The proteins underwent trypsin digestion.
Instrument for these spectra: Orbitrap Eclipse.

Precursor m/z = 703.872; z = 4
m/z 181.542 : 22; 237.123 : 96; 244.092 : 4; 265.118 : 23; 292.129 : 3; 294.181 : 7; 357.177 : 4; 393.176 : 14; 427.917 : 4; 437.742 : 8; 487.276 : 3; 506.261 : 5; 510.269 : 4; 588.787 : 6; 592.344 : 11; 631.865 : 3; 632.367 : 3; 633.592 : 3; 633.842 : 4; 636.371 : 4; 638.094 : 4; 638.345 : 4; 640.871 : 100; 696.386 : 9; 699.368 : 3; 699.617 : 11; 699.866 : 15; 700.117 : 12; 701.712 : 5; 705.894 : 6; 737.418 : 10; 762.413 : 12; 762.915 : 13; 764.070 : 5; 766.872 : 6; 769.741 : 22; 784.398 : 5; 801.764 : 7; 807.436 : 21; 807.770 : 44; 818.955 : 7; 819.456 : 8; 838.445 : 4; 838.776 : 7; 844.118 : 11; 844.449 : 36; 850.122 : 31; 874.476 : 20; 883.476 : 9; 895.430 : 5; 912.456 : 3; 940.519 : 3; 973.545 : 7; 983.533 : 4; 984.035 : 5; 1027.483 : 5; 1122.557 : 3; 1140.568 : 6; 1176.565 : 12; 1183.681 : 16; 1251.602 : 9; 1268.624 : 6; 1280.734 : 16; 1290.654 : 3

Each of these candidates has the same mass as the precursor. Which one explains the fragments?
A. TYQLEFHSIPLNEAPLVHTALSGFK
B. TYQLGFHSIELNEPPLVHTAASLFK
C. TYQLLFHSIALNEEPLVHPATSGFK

Candidate B, TYQLGFHSIELNEPPLVHTAASLFK. Matches (b and y ions) = 7 for A, 25 for B and 7 for C.

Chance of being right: 99%
Fragment ions:
a2: 237.123
int. NE: 244.092
b2: 265.118
int. YQ: 292.129
y2: 294.181
int. ELN: 357.177
b3: 393.176
y8++: 437.742
y9++: 487.276
b4: 506.261
b10++: 588.787
y11++: 592.344
y12-H2O++: 631.865
y12-H2O++ iso1: 632.367
y6: 636.371
y12++: 640.871
y13-H2O++: 696.386
precursor-H2O++++: 699.368
precursor-NH3++++: 699.617
precursor-NH3++++ iso1: 699.866
precursor-NH3++++ iso2: 700.117
y19+++: 701.712
y7: 737.418
y14++: 762.413
y14++ iso1: 762.915
b13++: 766.872
y21+++: 769.741
y22+++: 807.436
y22+++ iso1: 807.770
y15++: 818.955
y15++ iso1: 819.456
y23+++: 850.122
y8: 874.476
y16++: 883.476
y9: 973.545
y18++: 983.533
y18++ iso1: 984.035
b10: 1176.565
y11: 1183.681
y12: 1280.734